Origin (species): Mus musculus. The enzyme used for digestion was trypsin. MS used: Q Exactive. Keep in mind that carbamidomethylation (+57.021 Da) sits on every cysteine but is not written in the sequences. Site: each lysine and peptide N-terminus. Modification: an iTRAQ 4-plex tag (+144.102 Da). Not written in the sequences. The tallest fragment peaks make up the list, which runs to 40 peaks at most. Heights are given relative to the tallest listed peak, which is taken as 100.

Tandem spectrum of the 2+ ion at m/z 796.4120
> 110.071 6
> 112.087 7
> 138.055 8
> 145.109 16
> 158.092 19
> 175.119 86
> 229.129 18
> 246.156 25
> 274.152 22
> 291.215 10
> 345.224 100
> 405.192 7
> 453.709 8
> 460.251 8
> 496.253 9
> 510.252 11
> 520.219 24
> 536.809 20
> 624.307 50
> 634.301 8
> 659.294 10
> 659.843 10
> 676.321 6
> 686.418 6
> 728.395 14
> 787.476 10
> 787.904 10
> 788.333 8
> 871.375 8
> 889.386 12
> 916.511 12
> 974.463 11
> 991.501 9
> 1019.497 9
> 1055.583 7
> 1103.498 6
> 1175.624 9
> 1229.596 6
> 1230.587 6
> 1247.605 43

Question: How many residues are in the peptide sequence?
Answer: Peptide length = 12 residues.

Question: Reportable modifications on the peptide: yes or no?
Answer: No, none to report.

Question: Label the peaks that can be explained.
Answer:
ion	m/z
y1 +R	175.119
y2 +A	246.156
y3 +V	345.224
y4 +D	460.251
y6 +LI	686.418
y8 +ET	916.511
y9^2+ +R	536.809
y11^2+ +MD	659.843
b1 +E	274.152
b2 +M	405.192
b3 +D	520.219
b4 +R	676.321
b6^2+ +ET	453.709
b7 +L	1019.497
b7^2+	510.252
b9 +ID	1247.605
b9^2+	624.307
y1-NH3	158.092
y2-NH3	229.129
y9-NH3	1055.583
b4-NH3	659.294
b5-NH3	788.333
b6-NH3	889.386
b9-H2O	1229.596
b9-NH3	1230.587
a7	991.501
prec-NH3^2+	787.904
imm R-NH3	112.087
tag ion	145.109

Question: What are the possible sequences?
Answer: EMDRETLIDVAR
Confidence: 99%

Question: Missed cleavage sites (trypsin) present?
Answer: 1: after R4.